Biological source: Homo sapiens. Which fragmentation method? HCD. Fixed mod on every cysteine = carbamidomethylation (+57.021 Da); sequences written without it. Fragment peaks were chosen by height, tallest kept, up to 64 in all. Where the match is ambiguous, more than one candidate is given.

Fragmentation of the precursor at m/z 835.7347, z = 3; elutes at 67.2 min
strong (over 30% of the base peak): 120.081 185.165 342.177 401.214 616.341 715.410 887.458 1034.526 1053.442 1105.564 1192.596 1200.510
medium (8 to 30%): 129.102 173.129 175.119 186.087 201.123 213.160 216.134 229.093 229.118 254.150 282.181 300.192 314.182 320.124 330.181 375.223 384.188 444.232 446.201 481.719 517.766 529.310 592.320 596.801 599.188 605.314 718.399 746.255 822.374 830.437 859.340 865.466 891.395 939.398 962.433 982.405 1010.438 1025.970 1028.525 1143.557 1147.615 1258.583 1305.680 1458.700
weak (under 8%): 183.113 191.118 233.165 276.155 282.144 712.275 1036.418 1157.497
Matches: {"[Carbamyl]-ANILHDDCAFLSAFGDVSKPER": "99%"}
Calculated mass: 2504.1754 Da
Precursor mass error: +2.7 ppm
Explained intensity: 70%
Neutral mass: 2504.182 Da
Order not shown by the fragments: A1-N2, P20-E21
Peak assignments:
* 175.119 = y1 +R
* 401.214 = y3 +PE
* 529.310 = y4 +K
* 616.341 = y5 +S
* 715.410 = y6 +V
* 830.437 = y7 +D
* 887.458 = y8 +G
* 444.232 = y8²⁺
* 1034.526 = y9 +F
* 517.766 = y9²⁺
* 1105.564 = y10 +A
* 1192.596 = y11 +S
* 596.801 = y11²⁺
* 1305.680 = y12 +L
* 1025.970 = y18²⁺
* 229.093 = b2 +[Carbamyl]-AN
* 342.177 = b3 +I
* 592.320 = b5 +LH
* 822.374 = b7 +DD
* 982.405 = b8 +C
* 1053.442 = b9 +A
* 1200.510 = b10 +F
* 384.188 = y3-NH3
* 1036.418 = b9-NH3
* 314.182 = a3
* 173.129 = internal-LS-CO
* 183.113 = internal-LS-H2O
* 201.123 = internal-LS
* 216.134 = internal-SK
* 320.124 = internal-FGD
* 120.081 = immonium F